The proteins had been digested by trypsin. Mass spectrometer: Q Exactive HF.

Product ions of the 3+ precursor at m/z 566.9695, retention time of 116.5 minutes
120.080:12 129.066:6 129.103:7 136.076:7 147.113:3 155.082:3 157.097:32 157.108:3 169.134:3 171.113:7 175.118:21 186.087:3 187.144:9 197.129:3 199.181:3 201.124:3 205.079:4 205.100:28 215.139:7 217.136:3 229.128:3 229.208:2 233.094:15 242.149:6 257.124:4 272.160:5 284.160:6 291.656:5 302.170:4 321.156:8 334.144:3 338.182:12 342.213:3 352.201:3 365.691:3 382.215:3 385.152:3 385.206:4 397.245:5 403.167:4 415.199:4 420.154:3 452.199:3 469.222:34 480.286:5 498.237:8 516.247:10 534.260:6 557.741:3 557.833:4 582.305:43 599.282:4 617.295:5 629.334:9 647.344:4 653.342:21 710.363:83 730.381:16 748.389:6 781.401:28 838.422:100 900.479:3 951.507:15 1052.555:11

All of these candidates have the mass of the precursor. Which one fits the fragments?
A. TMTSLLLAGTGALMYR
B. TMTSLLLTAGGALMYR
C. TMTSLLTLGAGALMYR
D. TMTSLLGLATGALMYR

Candidate C: TMTSLLTLGAGALMYR. Ion matches (b and y): 12 for A, 13 for B, 16 for C and 12 for D.

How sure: 99%
Labelled peaks:
m/z 175.118: y1+
m/z 338.182: y2+
m/z 469.222: y3+
m/z 582.305: y4+
m/z 291.656: y4++
m/z 653.342: y5+
m/z 710.363: y6+
m/z 781.401: y7+
m/z 838.422: y8+
m/z 951.507: y9+
m/z 1052.555: y10+
m/z 233.094: b2+
m/z 334.144: b3+
m/z 534.260: b5+
m/z 647.344: b6+
m/z 748.389: b7+
m/z 157.108: y1-H2O+
m/z 321.156: y2-NH3+
m/z 452.199: y3-NH3+
m/z 403.167: b4-H2O+
m/z 516.247: b5-H2O+
m/z 629.334: b6-H2O+
m/z 730.381: b7-H2O+
m/z 900.479: b9-H2O+
m/z 205.100: a2+
m/z 129.066: internal GA
m/z 171.113: internal LG
m/z 186.087: internal GAG
m/z 187.144: internal LT-CO
m/z 197.129: internal LT-H2O
m/z 201.124: internal SL
m/z 215.139: internal LT
m/z 242.149: internal LGA
m/z 257.124: internal GAGA
m/z 272.160: internal TLG
m/z 284.160: internal TSL-H2O
m/z 302.170: internal TSL
m/z 136.076: imm. Y